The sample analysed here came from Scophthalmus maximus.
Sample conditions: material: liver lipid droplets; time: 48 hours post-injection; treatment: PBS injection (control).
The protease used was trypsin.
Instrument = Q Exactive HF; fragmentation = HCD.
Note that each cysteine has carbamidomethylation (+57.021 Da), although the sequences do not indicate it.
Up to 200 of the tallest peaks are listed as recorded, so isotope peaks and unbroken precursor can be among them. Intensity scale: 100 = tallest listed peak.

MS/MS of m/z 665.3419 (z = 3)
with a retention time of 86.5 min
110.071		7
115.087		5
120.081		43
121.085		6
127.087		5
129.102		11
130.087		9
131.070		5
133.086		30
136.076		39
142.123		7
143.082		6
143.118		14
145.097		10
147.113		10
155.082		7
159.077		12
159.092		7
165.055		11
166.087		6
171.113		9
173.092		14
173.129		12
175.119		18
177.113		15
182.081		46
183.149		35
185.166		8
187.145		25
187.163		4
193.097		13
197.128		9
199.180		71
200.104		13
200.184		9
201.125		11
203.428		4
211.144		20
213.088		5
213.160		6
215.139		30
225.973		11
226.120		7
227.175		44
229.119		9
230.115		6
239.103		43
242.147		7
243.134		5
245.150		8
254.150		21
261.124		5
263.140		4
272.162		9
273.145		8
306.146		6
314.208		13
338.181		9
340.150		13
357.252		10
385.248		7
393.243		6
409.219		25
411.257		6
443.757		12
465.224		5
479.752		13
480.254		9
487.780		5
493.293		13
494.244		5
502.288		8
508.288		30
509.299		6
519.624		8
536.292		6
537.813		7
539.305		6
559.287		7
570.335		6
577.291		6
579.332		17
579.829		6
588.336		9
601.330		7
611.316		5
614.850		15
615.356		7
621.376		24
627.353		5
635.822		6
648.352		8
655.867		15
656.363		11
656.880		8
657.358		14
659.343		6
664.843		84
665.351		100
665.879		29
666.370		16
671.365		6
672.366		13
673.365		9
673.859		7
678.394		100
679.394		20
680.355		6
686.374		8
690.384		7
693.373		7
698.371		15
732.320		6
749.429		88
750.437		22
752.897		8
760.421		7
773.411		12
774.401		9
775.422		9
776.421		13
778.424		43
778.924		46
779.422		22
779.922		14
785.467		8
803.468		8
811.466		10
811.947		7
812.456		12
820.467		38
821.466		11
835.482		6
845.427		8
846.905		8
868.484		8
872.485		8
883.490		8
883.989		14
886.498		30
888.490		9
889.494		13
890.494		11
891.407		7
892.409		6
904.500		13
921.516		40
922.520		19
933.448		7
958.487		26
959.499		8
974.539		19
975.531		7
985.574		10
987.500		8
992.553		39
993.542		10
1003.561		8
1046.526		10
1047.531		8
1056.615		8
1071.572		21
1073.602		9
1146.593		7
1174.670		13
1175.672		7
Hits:
  LLSPESALM[Oxidation]LLEAQAATGY, probability 0.99
PTMs: oxidation on M9; Error: -2.0 ppm; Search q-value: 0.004; Neutral mass: 1993.004 Da; Specificity: one end was not made by the enzyme; Order taken from the database: E5-A7, L8-M9, L11-A16
Ions assigned: 136.076 = imm(Y); 182.081 = y1; 199.180 = a2; 200.184 = a2 isotope; 227.175 = b2; 239.103 = y2; 314.208 = b3; 340.150 = y3; 411.257 = b4; 659.343 = precursor-H2O+++; 680.355 = b7-H2O; 698.371 = b7; 958.487 = b9; 959.499 = b9 isotope; 1071.572 = b10